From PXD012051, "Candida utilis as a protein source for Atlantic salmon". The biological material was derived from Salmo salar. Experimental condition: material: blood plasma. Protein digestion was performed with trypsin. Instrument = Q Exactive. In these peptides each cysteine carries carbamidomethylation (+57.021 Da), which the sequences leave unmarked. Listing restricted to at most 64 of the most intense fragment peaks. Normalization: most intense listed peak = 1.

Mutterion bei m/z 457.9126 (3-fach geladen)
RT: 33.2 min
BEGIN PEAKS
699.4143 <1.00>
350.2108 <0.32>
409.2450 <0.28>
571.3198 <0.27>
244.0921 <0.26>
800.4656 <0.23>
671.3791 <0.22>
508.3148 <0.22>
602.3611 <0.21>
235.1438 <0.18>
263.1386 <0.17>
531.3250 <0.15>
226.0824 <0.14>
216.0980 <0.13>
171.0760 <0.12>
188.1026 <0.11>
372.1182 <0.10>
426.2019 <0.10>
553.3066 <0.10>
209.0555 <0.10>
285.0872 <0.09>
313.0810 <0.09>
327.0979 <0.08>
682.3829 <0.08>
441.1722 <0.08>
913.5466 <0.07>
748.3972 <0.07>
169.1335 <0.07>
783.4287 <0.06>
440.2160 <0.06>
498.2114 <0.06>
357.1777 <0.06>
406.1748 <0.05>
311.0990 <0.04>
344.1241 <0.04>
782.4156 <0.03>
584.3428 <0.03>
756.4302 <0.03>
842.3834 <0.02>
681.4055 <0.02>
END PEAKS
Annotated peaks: 188.1026 (a2); 216.0980 (b2); 244.0921 (int. DQ); 350.2108 (y6 2+); 357.1777 (int. DQL); 441.1722 (b4-H2O); 531.3250 (y4); 553.3066 (int. PAIRD); 602.3611 (y5); 681.4055 (y6-H2O); 682.3829 (y6-NH3); 699.4143 (y6); 783.4287 (y7-NH3); 800.4656 (y7); 913.5466 (y8)
Suggested sequence: NTDQLTPAIRDK (confidence 99%)
Mods: none | Molecular formula: C57H98N18O21 | Calculated mass: 1370.7154 Da | Precursor mass error: +0.4 ppm | Share of listed intensity explained: 52% | Bond coverage: 6 of 11 | Source protein: Alpha-2-macroglobulin isoform X1 (LOC106612536, A0ABM3FAW8) | Protein positions: 1010-1021 | Organism: Salmo salar | Residues the ladder does not order: N1-T2, D3-Q4, I9-K12